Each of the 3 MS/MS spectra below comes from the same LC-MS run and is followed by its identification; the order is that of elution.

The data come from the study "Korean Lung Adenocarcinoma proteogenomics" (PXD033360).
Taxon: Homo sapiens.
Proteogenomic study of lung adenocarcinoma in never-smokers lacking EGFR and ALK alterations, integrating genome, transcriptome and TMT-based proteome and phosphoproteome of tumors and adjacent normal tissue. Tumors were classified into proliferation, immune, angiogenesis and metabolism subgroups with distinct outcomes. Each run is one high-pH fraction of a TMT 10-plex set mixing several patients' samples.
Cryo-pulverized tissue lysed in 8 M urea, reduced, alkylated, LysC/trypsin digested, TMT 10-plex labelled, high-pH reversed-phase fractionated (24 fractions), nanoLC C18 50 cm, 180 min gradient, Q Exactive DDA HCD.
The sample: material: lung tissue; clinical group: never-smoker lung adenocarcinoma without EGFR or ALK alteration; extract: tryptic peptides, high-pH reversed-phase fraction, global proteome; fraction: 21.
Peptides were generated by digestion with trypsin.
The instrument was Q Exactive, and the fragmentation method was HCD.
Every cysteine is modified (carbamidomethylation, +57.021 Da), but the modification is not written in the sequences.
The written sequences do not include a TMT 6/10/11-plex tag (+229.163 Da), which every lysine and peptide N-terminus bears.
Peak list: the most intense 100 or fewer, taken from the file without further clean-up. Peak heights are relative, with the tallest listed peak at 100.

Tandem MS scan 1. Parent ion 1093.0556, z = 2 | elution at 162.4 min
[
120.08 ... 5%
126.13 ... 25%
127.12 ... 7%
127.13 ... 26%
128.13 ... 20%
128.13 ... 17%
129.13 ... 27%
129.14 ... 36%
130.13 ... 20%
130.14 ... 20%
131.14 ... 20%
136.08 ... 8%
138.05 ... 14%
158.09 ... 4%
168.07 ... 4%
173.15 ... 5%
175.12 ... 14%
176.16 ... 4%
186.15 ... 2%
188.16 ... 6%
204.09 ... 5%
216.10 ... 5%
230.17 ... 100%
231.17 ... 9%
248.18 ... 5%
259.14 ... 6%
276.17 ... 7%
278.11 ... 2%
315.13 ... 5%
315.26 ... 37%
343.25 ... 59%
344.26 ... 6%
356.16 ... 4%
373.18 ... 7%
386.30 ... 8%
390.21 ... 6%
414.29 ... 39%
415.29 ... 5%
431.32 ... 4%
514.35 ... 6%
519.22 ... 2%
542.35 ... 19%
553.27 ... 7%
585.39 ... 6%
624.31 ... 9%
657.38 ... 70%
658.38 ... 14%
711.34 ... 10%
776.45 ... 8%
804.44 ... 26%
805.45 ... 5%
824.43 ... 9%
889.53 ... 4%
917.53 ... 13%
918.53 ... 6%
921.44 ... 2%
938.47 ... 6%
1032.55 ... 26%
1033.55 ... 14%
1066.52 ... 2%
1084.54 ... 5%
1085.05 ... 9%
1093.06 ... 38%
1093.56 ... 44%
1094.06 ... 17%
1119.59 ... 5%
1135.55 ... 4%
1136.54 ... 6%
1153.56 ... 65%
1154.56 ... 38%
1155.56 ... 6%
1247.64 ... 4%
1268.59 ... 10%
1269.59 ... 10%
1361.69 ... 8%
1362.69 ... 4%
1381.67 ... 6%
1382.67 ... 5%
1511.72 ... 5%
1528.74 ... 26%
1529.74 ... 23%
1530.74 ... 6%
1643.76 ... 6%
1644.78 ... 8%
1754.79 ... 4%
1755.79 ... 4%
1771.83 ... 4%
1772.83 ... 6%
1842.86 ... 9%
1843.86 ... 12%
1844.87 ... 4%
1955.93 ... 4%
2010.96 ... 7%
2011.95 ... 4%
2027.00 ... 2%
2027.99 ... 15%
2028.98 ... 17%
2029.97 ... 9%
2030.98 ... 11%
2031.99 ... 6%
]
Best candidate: LAQDFLDSQNLSAYNTR, very high, 99%
Chemical formula: C92[13C]4H150N25[15N]O32
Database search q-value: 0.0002
Stretches of unproven order: none
Fragment matches:
F immonium	120.08
tag reporter	126.13
tag reporter	127.12
tag reporter	127.13
tag reporter	128.13
tag reporter	128.13
tag reporter	129.13
tag reporter	129.14
tag reporter	130.13
tag reporter	130.14
tag reporter	131.14
Y immonium	136.08
y1-NH3	158.09
y1	175.12
int SQ	216.10
intact tag	230.17
intact tag+i	231.17
y2-NH3	259.14
y2	276.17
int YN	278.11
int AQD	315.13
a1	315.26
b1	343.25
b1+i	344.26
y3-NH3	373.18
a2	386.30
y3	390.21
b2	414.29
b2+i	415.29
a3	514.35
b3	542.35
y4	553.27
y5	624.31
b4	657.38
b4+i	658.38
y6	711.34
a5	776.45
b5	804.44
b5+i	805.45
y7	824.43
b6	917.53
b6+i	918.53
y8-NH3	921.44
y8	938.47
b7	1032.55
b7+i	1033.55
y9	1066.52
p-NH3^2	1084.54
p-NH3^2+i	1085.05
p^2	1093.06
p^2+i	1093.56
p^2+2i	1094.06
b8	1119.59
y10-H2O	1135.55
y10-NH3	1136.54
y10	1153.56
y10+i	1154.56
y10+2i	1155.56
b9	1247.64
y11	1268.59
y11+i	1269.59
b10	1361.69
b10+i	1362.69
y12	1381.67
y12+i	1382.67
y13-NH3	1511.72
y13	1528.74
y13+i	1529.74
y13+2i	1530.74
y14	1643.76
y14+i	1644.78
y15-NH3	1754.79
y15-NH3+i	1755.79
y15	1771.83
y15+i	1772.83
y16	1842.86
y16+i	1843.86
y16+2i	1844.87

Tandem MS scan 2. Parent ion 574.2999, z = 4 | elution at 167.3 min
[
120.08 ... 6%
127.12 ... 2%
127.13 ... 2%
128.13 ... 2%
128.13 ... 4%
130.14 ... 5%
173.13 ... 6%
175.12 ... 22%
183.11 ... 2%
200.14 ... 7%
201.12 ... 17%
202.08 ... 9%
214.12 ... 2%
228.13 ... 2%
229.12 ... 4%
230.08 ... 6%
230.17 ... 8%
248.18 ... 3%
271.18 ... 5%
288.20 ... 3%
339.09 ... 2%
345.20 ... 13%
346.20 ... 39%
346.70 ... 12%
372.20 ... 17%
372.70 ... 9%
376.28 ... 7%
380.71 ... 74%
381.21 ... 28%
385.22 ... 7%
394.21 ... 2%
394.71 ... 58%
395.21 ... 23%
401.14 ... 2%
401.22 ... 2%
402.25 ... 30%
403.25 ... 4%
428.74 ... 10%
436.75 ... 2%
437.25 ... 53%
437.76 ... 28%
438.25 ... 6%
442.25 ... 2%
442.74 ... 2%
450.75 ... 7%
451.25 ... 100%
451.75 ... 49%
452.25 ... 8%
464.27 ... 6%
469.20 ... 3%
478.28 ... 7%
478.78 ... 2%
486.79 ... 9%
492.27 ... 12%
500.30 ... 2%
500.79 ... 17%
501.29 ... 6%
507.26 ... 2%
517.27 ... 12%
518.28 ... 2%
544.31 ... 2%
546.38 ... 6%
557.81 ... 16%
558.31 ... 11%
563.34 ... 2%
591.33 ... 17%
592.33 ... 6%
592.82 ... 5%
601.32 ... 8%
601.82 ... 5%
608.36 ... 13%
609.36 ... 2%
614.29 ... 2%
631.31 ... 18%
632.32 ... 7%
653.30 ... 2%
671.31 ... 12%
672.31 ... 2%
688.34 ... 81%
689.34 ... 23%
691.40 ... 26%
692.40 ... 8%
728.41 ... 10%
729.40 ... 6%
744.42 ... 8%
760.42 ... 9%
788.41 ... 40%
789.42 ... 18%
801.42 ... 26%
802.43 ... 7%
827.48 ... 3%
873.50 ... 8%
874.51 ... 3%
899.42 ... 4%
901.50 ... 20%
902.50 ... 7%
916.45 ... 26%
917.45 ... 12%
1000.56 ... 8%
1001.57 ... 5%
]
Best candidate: DFVM[+15.9949]NLVNSLDIGNDNIR, high, 90%
Chemical formula: C95[13C]4H161N26[15N]O33S
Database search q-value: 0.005
Stretches of unproven order: M4-L10
Fragment matches:
F immonium	120.08
tag reporter	127.12
tag reporter	127.13
tag reporter	128.13
tag reporter	128.13
tag reporter	130.14
y1	175.12
intact tag	230.17
y2-NH3	271.18
y2	288.20
b1	345.20
y3-NH3	385.22
int GNDN	401.14
y7^2	401.22
y3	402.25
y3+i	403.25
a2	464.27
b2	492.27
y4	517.27
y4+i	518.28
a3	563.34
b3	591.33
y5-NH3	614.29
y5	631.31
y5+i	632.32
y6-NH3	671.31
y6-NH3+i	672.31
y6	688.34
y6+i	689.34
b5-CH4SO	788.41
b5-CH4SO+i	789.42
y7	801.42
y7+i	802.43
y8-NH3	899.42
b6-CH4SO	901.50
b6-CH4SO+i	902.50
y8	916.45
y8+i	917.45
b7-CH4SO	1000.56
b7-CH4SO+i	1001.57

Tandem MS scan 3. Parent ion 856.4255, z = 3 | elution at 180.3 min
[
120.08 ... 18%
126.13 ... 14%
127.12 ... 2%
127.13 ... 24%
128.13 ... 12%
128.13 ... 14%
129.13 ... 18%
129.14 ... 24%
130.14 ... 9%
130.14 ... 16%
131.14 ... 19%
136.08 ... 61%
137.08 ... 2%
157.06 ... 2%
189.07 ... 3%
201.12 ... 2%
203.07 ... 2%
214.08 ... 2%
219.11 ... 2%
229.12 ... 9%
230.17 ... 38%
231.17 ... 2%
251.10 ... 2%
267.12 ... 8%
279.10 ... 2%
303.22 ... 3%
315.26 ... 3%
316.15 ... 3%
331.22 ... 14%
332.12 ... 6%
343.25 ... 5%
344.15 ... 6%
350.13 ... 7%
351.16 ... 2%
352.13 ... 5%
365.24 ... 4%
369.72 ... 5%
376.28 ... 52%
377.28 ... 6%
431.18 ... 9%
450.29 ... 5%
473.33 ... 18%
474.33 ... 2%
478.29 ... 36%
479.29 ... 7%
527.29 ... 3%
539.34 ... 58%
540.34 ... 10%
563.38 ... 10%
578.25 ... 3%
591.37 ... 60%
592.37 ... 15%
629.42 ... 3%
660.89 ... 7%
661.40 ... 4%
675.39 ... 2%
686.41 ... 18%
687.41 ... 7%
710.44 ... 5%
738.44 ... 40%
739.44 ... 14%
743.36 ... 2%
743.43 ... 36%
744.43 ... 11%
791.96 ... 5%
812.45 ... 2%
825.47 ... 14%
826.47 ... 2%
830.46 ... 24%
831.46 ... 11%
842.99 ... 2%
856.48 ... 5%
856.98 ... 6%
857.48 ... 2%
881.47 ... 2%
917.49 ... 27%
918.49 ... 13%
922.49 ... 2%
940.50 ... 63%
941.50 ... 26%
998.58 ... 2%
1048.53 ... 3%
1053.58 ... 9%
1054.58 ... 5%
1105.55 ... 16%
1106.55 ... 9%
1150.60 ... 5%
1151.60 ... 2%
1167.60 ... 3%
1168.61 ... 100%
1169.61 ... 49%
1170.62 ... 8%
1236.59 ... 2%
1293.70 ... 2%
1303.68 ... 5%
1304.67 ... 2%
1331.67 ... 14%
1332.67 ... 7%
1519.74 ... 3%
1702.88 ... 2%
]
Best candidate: TFIFSDLDYMGMSSGFYK, very high, 99%
Chemical formula: C114[13C]8H177N21[15N]2O33S2
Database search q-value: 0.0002
Stretches of unproven order: none
Fragment matches:
F immonium	120.08
tag reporter	126.13
tag reporter	127.12
tag reporter	127.13
tag reporter	128.13
tag reporter	128.13
tag reporter	129.13
tag reporter	129.14
tag reporter	130.14
tag reporter	130.14
tag reporter	131.14
Y immonium	136.08
Y immonium+i	137.08
int MG	189.07
int DL-CO	201.12
int SD	203.07
int DL	229.12
intact tag	230.17
intact tag+i	231.17
int DY-CO	251.10
int DY	279.10
a1	303.22
int SDL	316.15
b1	331.22
int FSD-H2O	332.12
int DLD	344.15
int FSD	350.13
int YMG	352.13
y1	376.28
y1+i	377.28
int SDLD	431.18
a2	450.29
b2	478.29
b2+i	479.29
y2	539.34
y2+i	540.34
a3	563.38
b3	591.37
b3+i	592.37
y3	686.41
y3+i	687.41
b4	738.44
b4+i	739.44
y4	743.43
y4+i	744.43
y5-H2O	812.45
b5	825.47
b5+i	826.47
y5	830.46
y5+i	831.46
y6	917.49
y6+i	918.49
b6-H2O	922.49
b6	940.50
b6+i	941.50
y7	1048.53
b7	1053.58
b7+i	1054.58
y8	1105.55
y8+i	1106.55
b8-H2O	1150.60
b8-H2O+i	1151.60
b8	1168.61
b8+i	1169.61
b8+2i	1170.62
y9	1236.59
a9	1303.68
a9+i	1304.67
b9	1331.67
b9+i	1332.67
b11	1519.74